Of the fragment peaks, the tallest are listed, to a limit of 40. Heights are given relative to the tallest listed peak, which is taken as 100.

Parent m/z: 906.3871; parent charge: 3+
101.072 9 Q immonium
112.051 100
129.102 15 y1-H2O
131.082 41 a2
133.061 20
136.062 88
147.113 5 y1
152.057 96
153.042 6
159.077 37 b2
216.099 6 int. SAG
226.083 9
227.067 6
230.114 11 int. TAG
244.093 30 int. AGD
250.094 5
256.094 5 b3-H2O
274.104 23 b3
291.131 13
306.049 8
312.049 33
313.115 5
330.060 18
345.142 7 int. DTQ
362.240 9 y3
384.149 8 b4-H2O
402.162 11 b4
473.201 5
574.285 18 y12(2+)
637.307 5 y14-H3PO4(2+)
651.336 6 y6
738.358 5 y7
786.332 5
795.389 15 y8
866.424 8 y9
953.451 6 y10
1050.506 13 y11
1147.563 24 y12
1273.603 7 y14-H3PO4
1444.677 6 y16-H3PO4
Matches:
1. SADQSTAGDTQIGNGS[+79.9663]PPSAGSSSDSKK (very high)
Chemical formula: C103H170N33O51P | Mass error: -2.4 ppm | Intensity explained: 44% | Cleavages seen: 12 of 27 | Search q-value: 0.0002 | Neutral mass: 2716.139 Da | Order not shown by the fragments: S1-A2, S5-S16, S23-D25, S26-K27

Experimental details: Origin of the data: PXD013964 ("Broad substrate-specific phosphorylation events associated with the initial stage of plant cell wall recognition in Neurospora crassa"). Species sampled: Neurospora crassa. The sample: strain: FGSC 2489; genotype: wild type; medium: Vogel's salts, pre-grown on 2% sucrose; treatment: D-galacturonic acid + L-rhamnose; dose: 1 mM each; time: 2 minute; extract: IMAC phosphopeptide enrichment. Peptides were generated by digestion with trypsin. The measurements were made on Q Exactive.